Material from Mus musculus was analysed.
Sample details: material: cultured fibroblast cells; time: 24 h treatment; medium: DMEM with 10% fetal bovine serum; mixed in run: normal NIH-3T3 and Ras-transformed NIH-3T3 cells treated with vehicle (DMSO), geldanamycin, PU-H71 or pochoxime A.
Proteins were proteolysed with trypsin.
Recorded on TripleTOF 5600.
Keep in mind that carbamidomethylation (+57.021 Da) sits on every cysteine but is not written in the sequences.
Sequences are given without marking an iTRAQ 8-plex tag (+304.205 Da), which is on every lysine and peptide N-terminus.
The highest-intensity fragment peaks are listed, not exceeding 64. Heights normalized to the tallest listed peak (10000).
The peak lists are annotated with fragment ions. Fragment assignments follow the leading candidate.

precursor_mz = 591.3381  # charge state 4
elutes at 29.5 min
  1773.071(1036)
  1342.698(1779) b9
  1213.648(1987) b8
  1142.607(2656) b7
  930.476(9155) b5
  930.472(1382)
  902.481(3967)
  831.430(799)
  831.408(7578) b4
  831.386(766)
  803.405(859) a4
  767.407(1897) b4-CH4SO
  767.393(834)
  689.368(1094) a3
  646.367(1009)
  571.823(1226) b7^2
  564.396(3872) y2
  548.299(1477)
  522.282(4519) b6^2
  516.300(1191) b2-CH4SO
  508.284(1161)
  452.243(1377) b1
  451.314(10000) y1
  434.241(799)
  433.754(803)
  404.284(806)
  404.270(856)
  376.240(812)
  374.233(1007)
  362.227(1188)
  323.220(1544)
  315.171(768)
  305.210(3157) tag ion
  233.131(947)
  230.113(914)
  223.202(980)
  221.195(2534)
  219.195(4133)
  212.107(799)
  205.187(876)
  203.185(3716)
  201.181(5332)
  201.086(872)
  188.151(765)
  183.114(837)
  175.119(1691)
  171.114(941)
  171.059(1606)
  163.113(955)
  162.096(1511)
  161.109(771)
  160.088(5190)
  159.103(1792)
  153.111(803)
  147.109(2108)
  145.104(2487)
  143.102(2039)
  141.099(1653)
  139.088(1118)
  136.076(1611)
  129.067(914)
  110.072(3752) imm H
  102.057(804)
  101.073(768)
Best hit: M[Oxidation]QHNVLVAEVTQQLK, confident, 99%
Calculated mass: 2361.3300 Da; Precursor mass error: -2.8 ppm; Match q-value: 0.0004; Measured neutral mass: 2361.323 Da